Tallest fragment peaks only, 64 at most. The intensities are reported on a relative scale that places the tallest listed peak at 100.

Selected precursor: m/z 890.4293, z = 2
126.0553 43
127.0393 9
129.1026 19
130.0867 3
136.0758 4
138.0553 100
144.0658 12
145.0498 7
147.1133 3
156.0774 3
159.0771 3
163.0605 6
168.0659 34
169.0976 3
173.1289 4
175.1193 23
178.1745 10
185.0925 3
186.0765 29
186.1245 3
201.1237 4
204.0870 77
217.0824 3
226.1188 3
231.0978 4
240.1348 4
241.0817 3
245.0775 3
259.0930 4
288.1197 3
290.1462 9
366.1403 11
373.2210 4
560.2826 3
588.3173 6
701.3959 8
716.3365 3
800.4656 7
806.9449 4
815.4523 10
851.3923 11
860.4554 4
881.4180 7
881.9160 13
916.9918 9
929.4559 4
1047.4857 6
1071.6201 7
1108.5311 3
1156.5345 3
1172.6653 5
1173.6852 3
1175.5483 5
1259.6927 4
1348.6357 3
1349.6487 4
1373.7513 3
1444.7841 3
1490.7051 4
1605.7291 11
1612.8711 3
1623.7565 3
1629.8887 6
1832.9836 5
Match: SLSYHQGRPFSTEDR (80%)
Observed mass: 1778.844 Da
Peaks accounted for:
136.08: immonium Y
173.13: a2
175.12: y1
201.12: b2
290.15: y2
716.34: b6
851.39: y7
881.42: parent-H2O^2
881.92: parent-NH3^2
929.46: b8
1047.49: y9-NH3
1175.55: y10-NH3
1490.71: b13
1605.73: b14

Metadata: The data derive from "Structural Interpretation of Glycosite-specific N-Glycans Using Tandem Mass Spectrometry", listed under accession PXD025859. Recorded for this sample: organism: Mus musculus; material: brain; treatment: sialidase. The proteins had been digested by trypsin. Instrument: Orbitrap Fusion Lumos, HCD.